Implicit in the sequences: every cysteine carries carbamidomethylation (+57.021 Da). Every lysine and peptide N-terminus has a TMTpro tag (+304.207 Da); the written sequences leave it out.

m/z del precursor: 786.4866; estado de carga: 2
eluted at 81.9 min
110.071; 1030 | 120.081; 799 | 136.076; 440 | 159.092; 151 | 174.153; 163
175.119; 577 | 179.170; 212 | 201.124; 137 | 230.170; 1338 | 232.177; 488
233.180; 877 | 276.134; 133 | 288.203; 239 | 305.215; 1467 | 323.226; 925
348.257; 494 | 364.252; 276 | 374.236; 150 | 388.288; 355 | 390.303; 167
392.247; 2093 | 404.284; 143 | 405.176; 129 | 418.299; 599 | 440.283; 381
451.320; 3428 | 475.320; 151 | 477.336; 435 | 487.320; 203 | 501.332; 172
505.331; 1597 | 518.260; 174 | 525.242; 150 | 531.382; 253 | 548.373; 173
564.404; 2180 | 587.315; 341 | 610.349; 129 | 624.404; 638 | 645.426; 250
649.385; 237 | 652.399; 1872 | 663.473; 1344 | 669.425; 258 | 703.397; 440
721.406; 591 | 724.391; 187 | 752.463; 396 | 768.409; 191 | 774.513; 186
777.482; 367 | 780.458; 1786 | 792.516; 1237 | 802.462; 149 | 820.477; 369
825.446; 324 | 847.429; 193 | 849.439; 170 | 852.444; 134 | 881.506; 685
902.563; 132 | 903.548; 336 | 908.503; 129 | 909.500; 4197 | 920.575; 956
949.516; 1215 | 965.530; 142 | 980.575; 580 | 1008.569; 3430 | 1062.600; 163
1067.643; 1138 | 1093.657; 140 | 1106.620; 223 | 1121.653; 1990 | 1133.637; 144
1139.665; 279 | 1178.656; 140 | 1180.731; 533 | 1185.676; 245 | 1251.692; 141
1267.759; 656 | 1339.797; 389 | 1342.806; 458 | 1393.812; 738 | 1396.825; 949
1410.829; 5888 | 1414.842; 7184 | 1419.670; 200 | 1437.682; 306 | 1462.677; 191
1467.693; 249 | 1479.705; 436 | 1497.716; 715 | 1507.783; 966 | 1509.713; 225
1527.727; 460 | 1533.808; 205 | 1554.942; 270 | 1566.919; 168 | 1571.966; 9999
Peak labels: 451.320 y1 +K, 564.404 y2 +L, 663.473 y3 +V, 792.516 y4 +E, 920.575 y5 +Q, 1067.643 y6 +F, 1180.731 y7 +L, 392.247 b1 +S, 505.331 b2 +L, 652.399 b3 +F, 780.458 b4 +Q, 909.500 b5 +E, 1008.569 b6 +V, 1121.653 b7 +L, 902.563 y5-H2O, 903.548 y5-NH3, 487.320 b2-H2O, 364.252 a1, 477.336 a2, 624.404 a3, 752.463 a4, 881.506 a5, 980.575 a6, 1093.657 a7, 777.482 precursor-H2O++, 1571.966 precursor, 405.176 internal FQE, 518.260 internal LFQE, 120.081 immonium F, 305.215 cleaved tag
What it could be:
1. SLFQEVLK 99%
Mods: only the fixed ones
Chemical formula: C61[13C]14H124N12[15N]4O19
Calculated monoisotopic mass: 1570.9580 Da
Intensity explained: 54%
Backbone bonds with an ion: 7 of 7
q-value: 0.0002
Source protein: Transmembrane protein 177 (Tmem177, Q4KM93)
Position in protein: 63-70
Organism: Rattus norvegicus
Observed mass: 1570.959 Da
Order taken from the database: none

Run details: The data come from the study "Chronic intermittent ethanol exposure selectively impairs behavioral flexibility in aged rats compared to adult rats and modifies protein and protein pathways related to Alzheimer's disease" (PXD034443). The analysed material came from Rattus norvegicus. Sample conditions: material: hippocampus; time: aged (70 weeks old at start); tmt mix: ethanol gavage and water gavage rats; fraction: 14. Cleaved with trypsin. Spectrometer: Q Exactive HF.